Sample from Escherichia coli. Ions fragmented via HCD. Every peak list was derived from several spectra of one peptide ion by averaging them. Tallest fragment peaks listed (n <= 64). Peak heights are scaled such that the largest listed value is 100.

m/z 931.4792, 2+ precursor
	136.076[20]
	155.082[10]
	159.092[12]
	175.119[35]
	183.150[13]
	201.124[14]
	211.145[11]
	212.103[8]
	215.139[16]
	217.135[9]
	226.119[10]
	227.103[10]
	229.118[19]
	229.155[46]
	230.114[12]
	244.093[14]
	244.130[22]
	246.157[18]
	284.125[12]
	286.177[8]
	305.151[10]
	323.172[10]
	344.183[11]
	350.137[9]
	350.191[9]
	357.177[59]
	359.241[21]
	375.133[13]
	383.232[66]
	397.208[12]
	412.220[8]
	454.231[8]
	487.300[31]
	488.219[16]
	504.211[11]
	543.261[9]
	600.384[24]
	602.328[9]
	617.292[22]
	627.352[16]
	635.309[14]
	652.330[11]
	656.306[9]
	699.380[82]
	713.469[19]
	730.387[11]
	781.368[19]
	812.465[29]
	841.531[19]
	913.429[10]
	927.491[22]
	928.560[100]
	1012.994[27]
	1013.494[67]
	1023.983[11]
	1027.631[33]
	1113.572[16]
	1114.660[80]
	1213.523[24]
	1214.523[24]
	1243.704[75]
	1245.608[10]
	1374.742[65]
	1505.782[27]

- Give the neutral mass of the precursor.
  The neutral mass is 1860.944 Da, from (m/z − 1.00728) × 2.

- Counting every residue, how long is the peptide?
  It contains 16 residues.

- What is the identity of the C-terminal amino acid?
  Arginine, i.e. R.

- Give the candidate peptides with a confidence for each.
  LDQMMESVSQLLQLAR
Confidence: very high

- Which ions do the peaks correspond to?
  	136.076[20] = none
	155.082[10] = none
	159.092[12] = none
	175.119[35] = y1
	183.150[13] = none
	201.124[14] = a2
	211.145[11] = none
	212.103[8] = none
	215.139[16] = none
	217.135[9] = none
	226.119[10] = none
	227.103[10] = none
	229.118[19] = b2
	229.155[46] = none
	230.114[12] = none
	244.093[14] = DQ internal
	244.130[22] = none
	246.157[18] = y2
	284.125[12] = none
	286.177[8] = none
	305.151[10] = none
	323.172[10] = none
	344.183[11] = none
	350.137[9] = none
	350.191[9] = none
	357.177[59] = b3
	359.241[21] = y3
	375.133[13] = DQM internal
	383.232[66] = none
	397.208[12] = none
	412.220[8] = none
	454.231[8] = none
	487.300[31] = y4
	488.219[16] = b4
	504.211[11] = none
	543.261[9] = none
	600.384[24] = y5
	602.328[9] = none
	617.292[22] = none
	627.352[16] = none
	635.309[14] = none
	652.330[11] = none
	656.306[9] = none
	699.380[82] = none
	713.469[19] = y6
	730.387[11] = none
	781.368[19] = none
	812.465[29] = none
	841.531[19] = y7
	913.429[10] = none
	927.491[22] = none
	928.560[100] = y8
	1012.994[27] = none
	1013.494[67] = none
	1023.983[11] = none
	1027.631[33] = y9
	1113.572[16] = none
	1114.660[80] = y10
	1213.523[24] = none
	1214.523[24] = none
	1243.704[75] = y11
	1245.608[10] = none
	1374.742[65] = y12
	1505.782[27] = y13